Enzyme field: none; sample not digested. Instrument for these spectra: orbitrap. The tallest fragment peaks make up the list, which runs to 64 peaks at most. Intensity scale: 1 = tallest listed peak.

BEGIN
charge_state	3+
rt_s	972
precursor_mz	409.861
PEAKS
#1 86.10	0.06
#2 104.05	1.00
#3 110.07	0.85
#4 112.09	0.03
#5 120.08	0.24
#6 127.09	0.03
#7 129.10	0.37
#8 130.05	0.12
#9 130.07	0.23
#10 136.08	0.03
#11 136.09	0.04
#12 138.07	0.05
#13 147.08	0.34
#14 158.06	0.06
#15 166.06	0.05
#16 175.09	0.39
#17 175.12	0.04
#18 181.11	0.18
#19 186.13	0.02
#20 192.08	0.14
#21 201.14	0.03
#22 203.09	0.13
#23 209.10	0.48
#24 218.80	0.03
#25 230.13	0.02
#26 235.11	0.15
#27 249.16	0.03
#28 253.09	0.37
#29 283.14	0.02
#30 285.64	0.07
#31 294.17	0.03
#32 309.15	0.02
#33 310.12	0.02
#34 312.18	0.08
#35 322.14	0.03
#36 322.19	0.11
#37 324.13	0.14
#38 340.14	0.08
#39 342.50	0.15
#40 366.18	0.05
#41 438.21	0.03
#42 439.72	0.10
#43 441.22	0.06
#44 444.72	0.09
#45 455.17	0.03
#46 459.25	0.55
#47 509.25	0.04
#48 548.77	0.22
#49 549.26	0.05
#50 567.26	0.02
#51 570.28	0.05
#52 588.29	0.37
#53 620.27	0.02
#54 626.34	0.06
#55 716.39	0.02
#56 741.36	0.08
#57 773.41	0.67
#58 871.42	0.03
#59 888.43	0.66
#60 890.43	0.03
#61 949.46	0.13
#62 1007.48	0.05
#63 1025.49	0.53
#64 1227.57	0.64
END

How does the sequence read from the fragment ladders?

The precursor has m/z 409.861 and charge 3+, which gives a neutral mass of 1226.561 Da.

y series read C-terminus first; origin at water plus a proton (19.018):
y2 322.19: +303.17 = a gap that fits F + R (order open)
y3 459.25: +137.06 = H
y4 588.29: +129.04 = E
y5 716.39: +128.10 = K
y6 773.41: +57.02 = G
y7 888.43: +115.02 = D
y8 1025.49: +137.06 = H
Last y ion to MH+: 202.08 = a gap that fits A + M, or C + V, or D + S, or T + T (order open)

b ions in order from the N-terminus, measured from a proton (1.007):
b2 203.09: +202.08 = a gap that fits A + M, or C + V, or T + T (order open)
b3 340.14: +137.05 = H
b4 455.17: +115.03 = D

From these steps alone: [202.08 Da]HDGKEH[303.17 Da].

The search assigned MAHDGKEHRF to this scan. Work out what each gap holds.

MA accounts for the 202.08 gap (calc. 202.078).
RF accounts for the 303.17 gap (calc. 303.170).
Its calculated mass is 1226.561 Da, and the precursor gives 1226.561.

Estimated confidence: confident, 99%
Explained peaks:
104.05: immonium M
110.07: immonium H
112.09: immonium R-NH3
120.08: immonium F
175.09: a2
181.11: internal AH-CO
186.13: internal GK
203.09: b2
209.10: internal AH
230.13: y3(2+)
253.09: internal HD
285.64: y4-H2O(2+)
294.17: internal HR
310.12: internal HDG
322.14: b3-H2O
322.19: y2
324.13: internal AHD
340.14: b3
342.50: y8(3+)
366.18: y9(3+)
438.21: internal HDGK
444.72: y7(2+)
455.17: b4
459.25: y3
548.77: y9(2+)
570.28: y4-H2O
588.29: y4
716.39: y5
773.41: y6
888.43: y7
1007.48: y8-H2O
1025.49: y8
1227.57: prec